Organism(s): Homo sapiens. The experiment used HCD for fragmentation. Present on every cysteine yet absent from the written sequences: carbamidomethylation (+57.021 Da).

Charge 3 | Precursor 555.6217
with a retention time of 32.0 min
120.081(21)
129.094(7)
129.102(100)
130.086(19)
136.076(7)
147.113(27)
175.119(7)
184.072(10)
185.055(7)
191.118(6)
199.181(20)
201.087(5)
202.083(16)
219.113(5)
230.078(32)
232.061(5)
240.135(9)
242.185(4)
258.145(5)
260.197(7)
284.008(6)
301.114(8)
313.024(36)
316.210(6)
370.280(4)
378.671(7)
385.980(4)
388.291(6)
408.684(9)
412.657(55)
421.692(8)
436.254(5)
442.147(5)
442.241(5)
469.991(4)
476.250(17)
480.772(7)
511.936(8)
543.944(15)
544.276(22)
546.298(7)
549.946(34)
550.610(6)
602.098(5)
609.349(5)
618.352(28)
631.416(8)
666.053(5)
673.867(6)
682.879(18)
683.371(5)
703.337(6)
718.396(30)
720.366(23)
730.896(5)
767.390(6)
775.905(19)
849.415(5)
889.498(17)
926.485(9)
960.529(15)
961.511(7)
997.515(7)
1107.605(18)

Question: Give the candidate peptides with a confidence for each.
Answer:
1. NDAEKFAEEDKKLK, probability 99%

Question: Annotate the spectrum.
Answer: 129.102 = y1-H2O, 549.946 = p-NH3³⁺, 230.078 = b2, 718.396 = y12²⁺, 618.352 = y10²⁺, 147.113 = y1, 120.081 = imm. F, 130.086 = y1-NH3, 775.905 = y13²⁺, 682.879 = y11²⁺, 1107.605 = y9, 889.498 = y7, 476.250 = AEKF internal, 202.083 = a2, 960.529 = y8, 240.135 = EK-H2O internal, 631.416 = y5, 301.114 = b3, 480.772 = y8²⁺, 260.197 = y2, 191.118 = FA-CO internal, 703.337 = b12²⁺, 673.867 = y11-H2O²⁺, 767.390 = y13-NH3²⁺, 388.291 = y3, 316.210 = y5²⁺, 201.087 = AE internal, 219.113 = FA internal, 258.145 = EK internal, 609.349 = y10-H2O²⁺, 436.254 = y7-H2O²⁺, 242.185 = y2-H2O, 370.280 = y3-H2O

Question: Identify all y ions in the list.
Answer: y1, y2, y3, y5, y7, y8, y9, y10, y11, y12 and y13.